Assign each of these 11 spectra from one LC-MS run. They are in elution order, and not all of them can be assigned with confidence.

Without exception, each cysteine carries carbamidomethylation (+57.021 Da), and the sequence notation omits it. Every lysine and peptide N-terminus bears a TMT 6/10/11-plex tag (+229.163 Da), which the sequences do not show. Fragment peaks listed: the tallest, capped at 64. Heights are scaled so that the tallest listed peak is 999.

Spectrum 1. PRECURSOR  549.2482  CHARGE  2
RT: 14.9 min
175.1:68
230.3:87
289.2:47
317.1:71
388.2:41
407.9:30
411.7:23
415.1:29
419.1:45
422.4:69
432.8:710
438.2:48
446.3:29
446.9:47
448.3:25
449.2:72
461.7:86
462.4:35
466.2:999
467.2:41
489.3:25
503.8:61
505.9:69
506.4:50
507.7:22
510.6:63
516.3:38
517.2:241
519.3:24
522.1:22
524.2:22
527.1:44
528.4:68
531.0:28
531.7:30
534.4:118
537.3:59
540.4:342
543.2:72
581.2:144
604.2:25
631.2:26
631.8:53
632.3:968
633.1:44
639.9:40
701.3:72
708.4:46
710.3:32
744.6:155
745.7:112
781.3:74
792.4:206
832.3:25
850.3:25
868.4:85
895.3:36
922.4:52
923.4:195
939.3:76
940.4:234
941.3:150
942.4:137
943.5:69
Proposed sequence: no peptide assigned

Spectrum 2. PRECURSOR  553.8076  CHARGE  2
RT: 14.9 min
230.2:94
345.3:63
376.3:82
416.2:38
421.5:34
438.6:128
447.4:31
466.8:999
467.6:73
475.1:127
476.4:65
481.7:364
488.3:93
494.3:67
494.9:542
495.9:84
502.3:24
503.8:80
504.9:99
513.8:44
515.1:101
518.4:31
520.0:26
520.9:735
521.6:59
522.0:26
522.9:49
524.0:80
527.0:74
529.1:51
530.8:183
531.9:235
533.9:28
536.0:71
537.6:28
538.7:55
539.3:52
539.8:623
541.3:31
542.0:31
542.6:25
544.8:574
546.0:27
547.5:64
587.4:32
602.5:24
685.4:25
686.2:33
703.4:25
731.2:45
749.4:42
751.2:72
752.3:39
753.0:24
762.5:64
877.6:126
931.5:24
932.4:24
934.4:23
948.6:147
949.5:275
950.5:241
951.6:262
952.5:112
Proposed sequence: not identified

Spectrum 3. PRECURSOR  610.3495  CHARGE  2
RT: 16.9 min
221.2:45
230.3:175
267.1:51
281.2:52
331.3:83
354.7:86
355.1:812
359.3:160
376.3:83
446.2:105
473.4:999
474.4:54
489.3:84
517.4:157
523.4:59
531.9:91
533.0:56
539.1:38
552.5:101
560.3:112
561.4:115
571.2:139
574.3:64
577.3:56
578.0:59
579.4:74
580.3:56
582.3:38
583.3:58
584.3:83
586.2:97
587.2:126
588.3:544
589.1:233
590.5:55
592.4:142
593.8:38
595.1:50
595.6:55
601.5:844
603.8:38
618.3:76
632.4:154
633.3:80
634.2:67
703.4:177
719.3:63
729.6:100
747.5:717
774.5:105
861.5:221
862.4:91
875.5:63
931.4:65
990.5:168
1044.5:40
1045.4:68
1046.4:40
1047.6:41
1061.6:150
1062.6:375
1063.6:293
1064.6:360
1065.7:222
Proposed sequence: ESATEPK [0.98]
Identified fragments: 331.3 = a(1), 359.3 = b(1), 376.3 = y(1), 446.2 = b(2), 473.4 = y(2), 474.4 = y(2) isotope, 489.3 = a(3), 517.4 = b(3), 584.3 = y(3)-18, 590.5 = a(4), 601.5 = parent-18^2, 618.3 = b(4), 703.4 = y(4), 747.5 = b(5), 774.5 = y(5), 861.5 = y(6), 862.4 = y(6) isotope

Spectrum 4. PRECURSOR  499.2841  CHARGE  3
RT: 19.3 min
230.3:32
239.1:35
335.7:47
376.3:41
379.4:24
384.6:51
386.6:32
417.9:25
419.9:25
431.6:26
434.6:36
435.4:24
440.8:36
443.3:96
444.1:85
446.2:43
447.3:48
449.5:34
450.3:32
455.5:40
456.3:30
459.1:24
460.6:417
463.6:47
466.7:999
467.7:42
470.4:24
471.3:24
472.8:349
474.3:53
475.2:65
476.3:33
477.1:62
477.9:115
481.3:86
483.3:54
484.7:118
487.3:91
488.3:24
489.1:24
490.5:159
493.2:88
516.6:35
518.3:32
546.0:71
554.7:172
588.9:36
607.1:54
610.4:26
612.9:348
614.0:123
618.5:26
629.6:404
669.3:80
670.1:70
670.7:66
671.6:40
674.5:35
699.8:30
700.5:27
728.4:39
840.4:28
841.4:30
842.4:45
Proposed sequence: unknown

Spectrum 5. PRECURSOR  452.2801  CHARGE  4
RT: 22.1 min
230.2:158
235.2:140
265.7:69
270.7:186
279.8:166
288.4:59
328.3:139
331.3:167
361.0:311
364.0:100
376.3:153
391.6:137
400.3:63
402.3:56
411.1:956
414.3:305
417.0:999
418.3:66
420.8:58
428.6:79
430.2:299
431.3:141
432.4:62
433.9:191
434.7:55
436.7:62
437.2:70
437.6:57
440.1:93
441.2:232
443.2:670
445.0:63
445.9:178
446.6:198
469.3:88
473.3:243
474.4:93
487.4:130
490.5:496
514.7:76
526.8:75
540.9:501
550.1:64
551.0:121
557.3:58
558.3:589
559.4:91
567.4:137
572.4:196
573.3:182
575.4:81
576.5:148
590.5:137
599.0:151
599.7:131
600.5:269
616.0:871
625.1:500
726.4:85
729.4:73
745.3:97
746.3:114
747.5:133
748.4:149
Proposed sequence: unassigned

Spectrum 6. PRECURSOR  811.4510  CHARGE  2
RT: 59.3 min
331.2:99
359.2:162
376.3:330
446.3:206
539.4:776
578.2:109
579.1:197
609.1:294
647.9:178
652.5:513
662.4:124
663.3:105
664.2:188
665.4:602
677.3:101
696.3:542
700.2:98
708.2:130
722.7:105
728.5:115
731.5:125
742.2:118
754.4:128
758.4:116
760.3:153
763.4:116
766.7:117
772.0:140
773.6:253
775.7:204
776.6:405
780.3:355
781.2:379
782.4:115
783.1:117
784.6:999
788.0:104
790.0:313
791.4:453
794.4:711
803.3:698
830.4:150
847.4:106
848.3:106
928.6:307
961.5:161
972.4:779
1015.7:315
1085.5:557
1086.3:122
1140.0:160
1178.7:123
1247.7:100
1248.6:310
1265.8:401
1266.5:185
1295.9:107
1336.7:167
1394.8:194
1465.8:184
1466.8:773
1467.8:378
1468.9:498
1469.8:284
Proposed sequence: no confident match

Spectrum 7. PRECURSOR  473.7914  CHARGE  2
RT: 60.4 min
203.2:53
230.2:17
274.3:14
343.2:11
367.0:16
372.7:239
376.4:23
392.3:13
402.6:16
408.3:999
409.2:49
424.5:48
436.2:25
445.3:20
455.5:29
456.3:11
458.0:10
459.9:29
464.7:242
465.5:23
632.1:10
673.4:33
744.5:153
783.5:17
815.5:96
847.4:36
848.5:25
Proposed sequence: no confident match

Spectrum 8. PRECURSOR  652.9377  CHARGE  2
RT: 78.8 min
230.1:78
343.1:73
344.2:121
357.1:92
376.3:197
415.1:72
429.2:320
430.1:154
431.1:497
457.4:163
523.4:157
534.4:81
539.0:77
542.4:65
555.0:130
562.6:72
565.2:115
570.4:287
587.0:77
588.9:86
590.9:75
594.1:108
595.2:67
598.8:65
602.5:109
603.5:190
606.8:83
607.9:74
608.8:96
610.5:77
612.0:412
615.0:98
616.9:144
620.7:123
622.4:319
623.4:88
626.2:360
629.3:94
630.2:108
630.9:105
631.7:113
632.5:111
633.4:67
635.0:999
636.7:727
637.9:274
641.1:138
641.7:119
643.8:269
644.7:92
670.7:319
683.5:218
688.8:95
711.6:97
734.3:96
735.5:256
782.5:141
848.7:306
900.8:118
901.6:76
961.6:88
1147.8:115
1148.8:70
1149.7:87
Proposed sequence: NILIVFK [0.98]
Identified fragments: 344.2 = b(1), 376.3 = y(1), 429.2 = a(2), 457.4 = b(2), 523.4 = y(2), 542.4 = a(3), 570.4 = b(3), 622.4 = y(3), 623.4 = y(3) isotope, 683.5 = b(4), 735.5 = y(4), 782.5 = b(5), 848.7 = y(5), 961.6 = y(6)

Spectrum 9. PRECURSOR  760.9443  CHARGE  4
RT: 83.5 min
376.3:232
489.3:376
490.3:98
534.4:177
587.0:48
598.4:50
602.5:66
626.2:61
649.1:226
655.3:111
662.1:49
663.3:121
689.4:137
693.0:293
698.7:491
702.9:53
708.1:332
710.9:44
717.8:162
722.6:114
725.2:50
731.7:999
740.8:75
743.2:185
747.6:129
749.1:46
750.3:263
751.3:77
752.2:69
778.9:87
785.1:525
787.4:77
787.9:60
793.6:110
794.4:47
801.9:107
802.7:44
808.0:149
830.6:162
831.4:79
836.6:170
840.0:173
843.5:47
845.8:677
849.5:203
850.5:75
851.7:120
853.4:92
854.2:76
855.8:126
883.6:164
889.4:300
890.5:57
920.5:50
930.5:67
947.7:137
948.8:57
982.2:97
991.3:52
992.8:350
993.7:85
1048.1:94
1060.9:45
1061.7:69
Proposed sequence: KPAFNLSAFGTLSTSLGNSSILK [0.90]
Identified fragments: 376.3 = y(1), 489.3 = y(2), 490.3 = y(2) isotope, 602.5 = y(3), 689.4 = y(4), 725.2 = y(12)^2, 853.4 = b(12)^2, 930.5 = y(7)-17, 947.7 = y(7) or b(14)^2, 982.2 = b(15)-18^2, 991.3 = b(15)^2, 1048.1 = b(16)^2

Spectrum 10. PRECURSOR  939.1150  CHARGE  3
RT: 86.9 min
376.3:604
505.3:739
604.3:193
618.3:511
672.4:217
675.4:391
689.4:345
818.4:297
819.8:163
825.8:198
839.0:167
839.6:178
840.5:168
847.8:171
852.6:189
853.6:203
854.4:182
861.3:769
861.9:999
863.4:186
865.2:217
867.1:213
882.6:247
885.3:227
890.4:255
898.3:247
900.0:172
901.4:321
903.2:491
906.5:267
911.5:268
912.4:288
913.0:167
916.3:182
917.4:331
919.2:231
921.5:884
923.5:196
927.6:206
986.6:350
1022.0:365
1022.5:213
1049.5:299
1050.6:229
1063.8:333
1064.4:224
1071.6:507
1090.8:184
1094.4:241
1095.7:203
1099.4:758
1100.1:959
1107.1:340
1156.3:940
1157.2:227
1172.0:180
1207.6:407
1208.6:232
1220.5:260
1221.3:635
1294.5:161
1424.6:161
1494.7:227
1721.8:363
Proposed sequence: DEMEEWSASEANLFEEALEK [0.99]
Identified fragments: 376.3 = y(1), 505.3 = y(2), 604.3 = y(8)^2 or b(8)^2, 618.3 = y(3), 672.4 = y(4)-17, 689.4 = y(4), 818.4 = y(5), 852.6 = b(13)-18^2, 861.3 = b(13)^2, 863.4 = b(5), 1049.5 = b(6), 1050.6 = b(6) isotope, 1063.8 = b(16)^2, 1094.4 = y(7), 1099.4 = b(17)^2, 1156.3 = b(18)^2, 1172.0 = y(18)^2, 1207.6 = y(8), 1208.6 = y(8) isotope, 1220.5 = b(19)^2, 1294.5 = b(9), 1494.7 = b(11), 1721.8 = b(13)

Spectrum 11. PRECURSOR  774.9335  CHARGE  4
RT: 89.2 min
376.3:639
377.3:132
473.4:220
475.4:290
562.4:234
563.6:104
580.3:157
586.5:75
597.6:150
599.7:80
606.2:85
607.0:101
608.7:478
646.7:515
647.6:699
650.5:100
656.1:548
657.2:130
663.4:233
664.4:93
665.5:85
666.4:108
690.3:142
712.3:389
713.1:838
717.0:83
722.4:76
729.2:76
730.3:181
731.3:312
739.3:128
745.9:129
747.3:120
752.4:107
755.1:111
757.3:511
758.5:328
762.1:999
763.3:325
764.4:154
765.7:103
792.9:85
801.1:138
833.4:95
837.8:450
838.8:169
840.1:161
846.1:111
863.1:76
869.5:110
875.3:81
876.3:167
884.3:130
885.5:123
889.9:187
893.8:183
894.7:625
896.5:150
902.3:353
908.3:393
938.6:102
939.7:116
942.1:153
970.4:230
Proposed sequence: TYALFIGDTVLVDEDGPATILTSVK [0.99]
Identified fragments: 376.3 = y(1), 377.3 = y(1) isotope, 475.4 = y(2), 562.4 = y(3), 650.5 = a(4), 663.4 = y(4), 664.4 = y(4) isotope, 722.4 = y(12)-17^2, 762.1 = b(12)^2, 837.8 = y(14)^2, 884.3 = b(14)^2, 938.6 = b(6)

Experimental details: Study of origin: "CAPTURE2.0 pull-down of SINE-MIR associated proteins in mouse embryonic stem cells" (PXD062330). Sampled organism(s): Mus musculus. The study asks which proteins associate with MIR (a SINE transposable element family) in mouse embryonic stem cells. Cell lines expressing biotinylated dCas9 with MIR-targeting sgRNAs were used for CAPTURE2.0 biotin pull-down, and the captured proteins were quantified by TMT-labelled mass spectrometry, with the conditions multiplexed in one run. Recorded for this sample: strain: embryonic stem cells; material: cells; extract: CAPTURE2.0 biotin pull-down (biotinylated dCas9 with MIR-targeting sgRNAs). Peptides were generated by digestion with trypsin. Acquired on Orbitrap Eclipse with CID. Fragment m/z values are accurate only to about 0.5.